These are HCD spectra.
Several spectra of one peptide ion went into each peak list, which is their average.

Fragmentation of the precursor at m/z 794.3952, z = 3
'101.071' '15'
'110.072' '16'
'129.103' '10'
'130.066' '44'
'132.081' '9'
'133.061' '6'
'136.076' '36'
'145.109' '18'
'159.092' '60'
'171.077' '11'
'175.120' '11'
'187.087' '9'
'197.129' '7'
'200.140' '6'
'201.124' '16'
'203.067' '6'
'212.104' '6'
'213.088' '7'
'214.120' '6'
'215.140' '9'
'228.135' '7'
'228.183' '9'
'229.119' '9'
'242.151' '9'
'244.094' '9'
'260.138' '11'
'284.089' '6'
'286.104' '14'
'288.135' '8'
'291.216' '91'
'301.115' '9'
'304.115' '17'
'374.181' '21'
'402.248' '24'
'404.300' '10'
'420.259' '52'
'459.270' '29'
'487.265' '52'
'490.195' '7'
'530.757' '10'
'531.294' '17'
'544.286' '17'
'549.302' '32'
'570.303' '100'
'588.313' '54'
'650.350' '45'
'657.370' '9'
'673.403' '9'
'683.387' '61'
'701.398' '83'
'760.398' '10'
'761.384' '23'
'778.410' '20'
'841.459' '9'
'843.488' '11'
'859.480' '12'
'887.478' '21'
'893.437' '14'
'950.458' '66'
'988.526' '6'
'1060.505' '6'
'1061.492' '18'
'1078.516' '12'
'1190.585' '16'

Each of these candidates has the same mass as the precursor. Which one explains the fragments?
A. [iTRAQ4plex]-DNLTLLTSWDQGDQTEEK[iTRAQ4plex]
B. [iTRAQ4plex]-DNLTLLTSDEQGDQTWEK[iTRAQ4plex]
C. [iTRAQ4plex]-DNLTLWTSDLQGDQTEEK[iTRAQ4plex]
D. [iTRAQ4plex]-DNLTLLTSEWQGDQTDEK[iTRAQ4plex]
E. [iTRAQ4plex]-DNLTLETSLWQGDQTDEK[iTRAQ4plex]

C - [iTRAQ4plex]-DNLTLWTSDLQGDQTEEK[iTRAQ4plex]. The counts of b and y ions that match are 14 for A, 9 for B, 16 for C, 8 for D and 8 for E.

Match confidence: very strong, 99%
Explained peaks: immonium Q (101.071), cleaved tag (145.109), immonium W (159.092), internal LT-H2O (197.129), internal NL-CO (200.140), internal DL-CO (201.124), internal SD (203.067), internal LT (215.140), internal NL (228.135), internal DL (229.119), internal LQ (242.151), internal DQ (244.094), b1 (260.138), internal TSD-H2O (286.104), internal WT (288.135), y1 (291.216), internal QGD (301.115), internal TSD (304.115), b2 (374.181), y2-H2O (402.248), y2 (420.259), a3 (459.270), b3 (487.265), internal WTSD (490.195), y8-H2O^2 (530.757), y3-H2O (531.294), y3 (549.302), b4-H2O (570.303), b4 (588.313), y4 (650.350), a5 (673.403), b5-H2O (683.387), b5 (701.398), y5-H2O (760.398), y5-NH3 (761.384), y5 (778.410), a6 (859.480), b6 (887.478), y6 (893.437), y7 (950.458), b7 (988.526), y8-H2O (1060.505), y8 (1078.516), b9 (1190.585)